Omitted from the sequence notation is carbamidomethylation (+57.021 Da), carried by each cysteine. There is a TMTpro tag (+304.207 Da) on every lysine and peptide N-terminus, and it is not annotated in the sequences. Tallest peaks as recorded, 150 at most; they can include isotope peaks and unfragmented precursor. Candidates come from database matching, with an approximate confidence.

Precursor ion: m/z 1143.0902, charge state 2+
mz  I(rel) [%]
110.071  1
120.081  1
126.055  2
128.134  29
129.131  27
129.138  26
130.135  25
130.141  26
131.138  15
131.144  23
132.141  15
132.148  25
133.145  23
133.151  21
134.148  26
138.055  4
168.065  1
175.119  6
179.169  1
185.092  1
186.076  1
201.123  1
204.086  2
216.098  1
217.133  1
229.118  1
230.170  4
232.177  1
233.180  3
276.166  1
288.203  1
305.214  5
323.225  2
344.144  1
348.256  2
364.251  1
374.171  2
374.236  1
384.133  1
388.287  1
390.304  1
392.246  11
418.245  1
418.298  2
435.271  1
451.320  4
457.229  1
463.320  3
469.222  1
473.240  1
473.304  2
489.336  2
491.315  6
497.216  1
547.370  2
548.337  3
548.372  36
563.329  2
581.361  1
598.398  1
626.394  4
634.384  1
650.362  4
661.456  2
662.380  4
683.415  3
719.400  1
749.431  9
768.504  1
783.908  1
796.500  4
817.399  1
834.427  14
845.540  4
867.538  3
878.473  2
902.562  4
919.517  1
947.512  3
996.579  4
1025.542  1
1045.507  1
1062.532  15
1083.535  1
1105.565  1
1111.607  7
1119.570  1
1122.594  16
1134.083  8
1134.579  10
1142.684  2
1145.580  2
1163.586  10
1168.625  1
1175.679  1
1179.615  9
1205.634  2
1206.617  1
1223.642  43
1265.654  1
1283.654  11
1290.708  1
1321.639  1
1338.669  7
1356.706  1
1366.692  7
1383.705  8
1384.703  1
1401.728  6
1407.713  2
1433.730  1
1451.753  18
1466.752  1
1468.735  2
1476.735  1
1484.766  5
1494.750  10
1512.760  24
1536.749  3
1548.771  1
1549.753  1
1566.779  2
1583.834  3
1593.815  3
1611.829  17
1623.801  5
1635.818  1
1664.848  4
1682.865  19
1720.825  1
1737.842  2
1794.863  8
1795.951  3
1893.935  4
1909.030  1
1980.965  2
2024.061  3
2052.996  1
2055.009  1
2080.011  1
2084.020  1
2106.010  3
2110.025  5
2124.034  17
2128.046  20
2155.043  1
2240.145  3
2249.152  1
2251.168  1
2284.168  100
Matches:
- SVGNGDIDTPFEVSQFLR	99%
Chemical formula: C95[13C]7H158N24[15N]2O33
Calculated monoisotopic mass: 2284.1660 Da
Bonds covered: 17 of 17
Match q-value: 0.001
Protein: Translin-associated protein X (Tsnax, Q9JHB5)
Position in protein: 205-222
Precursor neutral mass: 2284.166 Da
Stretches of unproven order: none
Interpreted peaks: y1 175.119; y2 288.203; y3 435.271; y4 563.329; y5 650.362; y6 749.431; y7 878.473; y8 1025.542; y9 1122.594; y10 1223.642; y11 1338.669; y12 1451.753; y13 1566.779; y14 1623.801; y15 1737.842; y16 1794.863; y17 1893.935; b1 392.246; b2 491.315; b3 548.337; b4 662.380; b5 719.400; b6 834.427; b7 947.512; b8 1062.532; b9 1163.586; b11 1407.713; b12 1536.749; b13 1635.818; y3-NH3 418.245; y9-NH3 1105.565; y10-H2O 1205.634; y10-NH3 1206.617; y11-NH3 1321.639; y12-H2O 1433.730; y13-H2O 1548.771; y13-NH3 1549.753; y15-NH3 1720.825; b2-H2O 473.304; b6-NH3 817.399; b8-NH3 1045.507; b9-H2O 1145.580; b16-NH3 1980.965; a1 364.251; a2 463.320; a4 634.384; a7 919.517; parent-H2O^2 1134.083; internal-DID 344.144; internal-PFE 374.171; internal-PFEV 473.240; F immonium 120.081; intact tag 305.214; tag reporter 128.134; tag reporter 129.131; tag reporter 129.138; tag reporter 130.135; tag reporter 130.141; tag reporter 131.138; tag reporter 131.144; tag reporter 132.141; tag reporter 132.148; tag reporter 133.145; tag reporter 133.151; tag reporter 134.148; parent-H2O^2 M+1 1134.579

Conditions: Organism(s): Rattus norvegicus. Sample details: material: hippocampus; time: aged (70 weeks old at start); tmt mix: ethanol gavage and water gavage rats; fraction: 24. The peptides come from proteins digested with trypsin. Mass spectrometer: Q Exactive HF.